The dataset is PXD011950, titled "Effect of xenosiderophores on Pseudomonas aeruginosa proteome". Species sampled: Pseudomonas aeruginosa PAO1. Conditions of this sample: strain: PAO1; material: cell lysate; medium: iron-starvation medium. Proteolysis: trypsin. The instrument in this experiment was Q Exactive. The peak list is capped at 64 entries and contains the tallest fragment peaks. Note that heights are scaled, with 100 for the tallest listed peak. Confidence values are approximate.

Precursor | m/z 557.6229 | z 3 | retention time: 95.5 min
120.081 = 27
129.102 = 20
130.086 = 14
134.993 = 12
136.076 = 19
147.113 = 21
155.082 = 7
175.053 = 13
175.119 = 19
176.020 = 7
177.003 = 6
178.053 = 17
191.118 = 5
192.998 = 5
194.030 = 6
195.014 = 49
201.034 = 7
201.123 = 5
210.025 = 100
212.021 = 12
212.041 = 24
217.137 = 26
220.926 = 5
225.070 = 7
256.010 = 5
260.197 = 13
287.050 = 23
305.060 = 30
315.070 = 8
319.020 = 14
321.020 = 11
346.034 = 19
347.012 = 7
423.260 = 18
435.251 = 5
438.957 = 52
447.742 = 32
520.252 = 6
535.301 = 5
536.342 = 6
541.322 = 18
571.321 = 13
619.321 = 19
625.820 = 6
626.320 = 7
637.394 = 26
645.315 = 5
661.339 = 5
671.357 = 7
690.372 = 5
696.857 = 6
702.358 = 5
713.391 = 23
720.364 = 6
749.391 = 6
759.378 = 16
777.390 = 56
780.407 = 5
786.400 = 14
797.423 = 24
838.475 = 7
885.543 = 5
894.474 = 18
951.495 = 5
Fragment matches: immonium F (120.08), y1-H2O (129.10), y1-NH3 (130.09), immonium Y (136.08), y1 (147.11), b2 (201.12), y2 (260.20), y3 (423.26), y7++ (447.74), int TRFD (520.25), y4 (536.34), b5 (619.32), y5 (637.39), b6-H2O (702.36), b6 (720.36), a7 (749.39), b7-H2O (759.38), b7 (777.39), y13++ (786.40), y6 (797.42), y7 (894.47), y8 (951.50)
Call: VTRFDTGPC[Carbamidomethyl]TLYLK
Estimated confidence: 0.99
PTMs: carbamidomethylation on C9 | Molecular formula: C75H119N19O22S | Monoisotopic mass: 1669.8498 Da | Mass error: -1.7 ppm | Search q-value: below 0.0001 | Protein: Cysteine synthase B (PA0399, Q9I6A1) | Residues: 21-34 | Protein's organism: Pseudomonas aeruginosa | Order not shown by the fragments: R3-D5